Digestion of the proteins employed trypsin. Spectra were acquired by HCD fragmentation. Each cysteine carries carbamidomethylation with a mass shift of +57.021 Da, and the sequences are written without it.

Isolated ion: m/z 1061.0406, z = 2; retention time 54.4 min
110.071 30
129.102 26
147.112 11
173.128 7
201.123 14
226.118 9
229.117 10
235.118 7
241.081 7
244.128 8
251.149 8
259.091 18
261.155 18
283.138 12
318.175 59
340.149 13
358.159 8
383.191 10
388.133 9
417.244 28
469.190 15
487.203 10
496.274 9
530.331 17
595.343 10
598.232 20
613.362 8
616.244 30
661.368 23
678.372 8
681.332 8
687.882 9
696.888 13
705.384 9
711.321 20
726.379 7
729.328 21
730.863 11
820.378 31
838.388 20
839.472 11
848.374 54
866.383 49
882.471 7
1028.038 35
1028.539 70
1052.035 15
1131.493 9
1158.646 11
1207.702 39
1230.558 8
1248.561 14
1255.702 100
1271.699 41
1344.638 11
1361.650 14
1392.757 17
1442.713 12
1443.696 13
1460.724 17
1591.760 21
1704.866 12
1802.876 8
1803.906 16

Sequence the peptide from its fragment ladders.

A precursor at m/z 1061.0406 with charge 2+ means a neutral mass of 2120.067 Da.

y ions read from the C-terminal end; the starting point is water plus a proton (19.018):
y1 147.112: +128.094 = K
y2 261.155: +114.043 = N
y3 318.175: +57.020 = G
y4 417.244: +99.069 = V
y5 530.331: +113.087 = L/I
y6 661.368: +131.037 = M
y 1158.646: +497.278 = residues not identified by this step
y 1255.702: +97.056 = P
y 1392.757: +137.055 = H
Between the last y ion and the whole peptide (MH+): 728.32 = residues not identified by this step

b series read N-terminus first; origin at a proton (1.007):
b2 229.117: +228.110 = a gap that may be D + L/I, or E + V, or M + P (this step gives no order)
b3 358.159: +129.042 = E
b4 487.203: +129.044 = E
b5 616.244: +129.041 = E
b6 729.328: +113.084 = L/I
b7 866.383: +137.055 = H
b 1248.561: +382.178 = residues not identified by this step
b 1361.650: +113.089 = L/I
b 1460.724: +99.074 = V
b 1591.760: +131.036 = M
b 1803.906: +212.146 = a gap that may be L/I + V (this step gives no order)
Step from the last b ion to MH+ less water: 299.16 = a gap that may be L/I + W (this step gives no order)

From b 1248.561, y 1158.646 and the neutral mass: 285.13 = a gap that may be E + R (this step gives no order)

Sequence with mass gaps: [gap 228.110]EEELHP[gap 285.13]LVMLVGNK. Read L as L or I.

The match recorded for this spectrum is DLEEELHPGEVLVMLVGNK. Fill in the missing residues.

DL weighs 228.111, for the gap of 228.110.
GEV weighs 285.132, for the gap of 285.13.
The whole peptide comes to 2120.082 Da, against 2120.067 measured.

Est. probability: 0.99
Ions assigned:
110.071	immonium H
129.102	y1-H2O
147.112	y1
201.123	a2
229.117	b2
235.118	int HP
241.081	int EE-H2O
244.128	y2-NH3
251.149	int LH
259.091	int EE
261.155	y2
318.175	y3
340.149	b3-H2O
358.159	b3
383.191	int PGEV
388.133	int EEE
417.244	y4
469.190	b4-H2O
487.203	b4
496.274	int PGEVL
530.331	y5
595.343	int PGEVLV
598.232	b5-H2O
616.244	b5
661.368	y6
681.332	b12++
687.882	y13-H2O++
696.888	y13++
711.321	b6-H2O
729.328	b6
730.863	b13++
838.388	a7
848.374	b7-H2O
866.383	b7
882.471	y16++
1052.035	p-H2O++
1131.493	b10-H2O
1158.646	y11
1230.558	b11-H2O
1248.561	b11
1255.702	y12
1361.650	b12
1392.757	y13
1442.713	b13-H2O
1460.724	b13
1591.760	b14
1803.906	b16